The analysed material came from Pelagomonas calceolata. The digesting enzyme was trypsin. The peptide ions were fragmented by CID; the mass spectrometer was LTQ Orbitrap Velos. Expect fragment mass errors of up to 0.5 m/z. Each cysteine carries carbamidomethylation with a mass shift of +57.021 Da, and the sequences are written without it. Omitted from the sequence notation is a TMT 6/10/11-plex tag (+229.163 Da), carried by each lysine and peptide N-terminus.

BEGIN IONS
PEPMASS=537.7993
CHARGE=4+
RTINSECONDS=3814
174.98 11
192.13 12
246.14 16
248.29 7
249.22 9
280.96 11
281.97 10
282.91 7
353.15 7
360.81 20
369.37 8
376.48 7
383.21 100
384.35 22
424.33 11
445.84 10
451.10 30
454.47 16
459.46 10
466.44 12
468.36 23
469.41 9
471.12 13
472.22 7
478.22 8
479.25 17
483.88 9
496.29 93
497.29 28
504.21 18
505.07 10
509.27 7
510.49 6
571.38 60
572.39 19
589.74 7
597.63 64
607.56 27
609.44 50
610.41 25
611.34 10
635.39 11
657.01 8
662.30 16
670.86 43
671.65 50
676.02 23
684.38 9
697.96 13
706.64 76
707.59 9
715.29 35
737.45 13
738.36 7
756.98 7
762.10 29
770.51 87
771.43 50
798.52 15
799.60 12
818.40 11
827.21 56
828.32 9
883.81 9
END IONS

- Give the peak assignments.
  y1+ +R (174.98); y2+ +A (246.14); y3+ +H (383.21); y3++ (192.13); y4+ +I (496.29); y5+ +L (609.44); y6+ +Q (737.45); y6++ (369.37); y10++ (607.56); y11++ +H (676.02); b3+ +LLD (571.38); b4+ +L (684.38); b5+ +N (798.52); b6++ +H (468.36); b8++ +EE (597.63); b9++ +F (670.86); b10++ +A (706.64); b11++ +Q (770.51); b12++ +L (827.21); b13++ +I (883.81); y4-NH3+ (479.25); y8++ or y4-H2O+ (478.22); y3+ isotope (384.35); y4+ isotope (497.29); b3+ isotope (572.39); y5+ isotope (610.41); y6+ isotope (738.36)

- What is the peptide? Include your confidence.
  LLDLNHEEFAQLIHAR (prob. 99%)

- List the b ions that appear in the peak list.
  b3, b4, b5, b6, b8, b9, b10, b11, b12 and b13.

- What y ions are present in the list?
  y1, y2, y3, y4, y5, y6, y10 and y11.